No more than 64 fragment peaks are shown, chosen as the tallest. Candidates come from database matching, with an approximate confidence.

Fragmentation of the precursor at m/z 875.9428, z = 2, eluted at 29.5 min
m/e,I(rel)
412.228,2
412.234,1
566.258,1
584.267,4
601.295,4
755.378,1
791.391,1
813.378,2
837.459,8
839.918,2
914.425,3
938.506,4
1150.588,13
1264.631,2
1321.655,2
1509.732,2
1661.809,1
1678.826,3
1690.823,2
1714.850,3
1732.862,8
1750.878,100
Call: LGATSGNPDTPSAGIHGAK, 0.90
Modified residues: none; Formula: C73H119N23O27; Cleavages seen: 7 of 18; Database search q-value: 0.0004; Observed mass: 1749.871 Da; Cleavage: one end was not made by the enzyme
Annotated peaks:
- y4, 412.228
- y9, 837.459
- y10, 938.506
- y12, 1150.588
- y13, 1264.631
- y14, 1321.655
- y16, 1509.732
- y16++, 755.378
- b7, 601.295
- b9, 813.378
- b10, 914.425
- b7-NH3, 584.267
- prec, 1750.878

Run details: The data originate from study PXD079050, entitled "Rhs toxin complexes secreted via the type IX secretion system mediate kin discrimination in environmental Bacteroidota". The material is from Chryseobacterium nematophagum. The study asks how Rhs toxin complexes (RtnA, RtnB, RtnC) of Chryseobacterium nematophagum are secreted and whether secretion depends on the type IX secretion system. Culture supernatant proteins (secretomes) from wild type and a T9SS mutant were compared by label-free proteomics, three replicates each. Recorded for this sample: material: culture supernatant (secreted proteins); genotype: wild type; time: overnight culture; extract: TCA precipitation. Protease for the digest: trypsin. The instrument was timsTOF HT.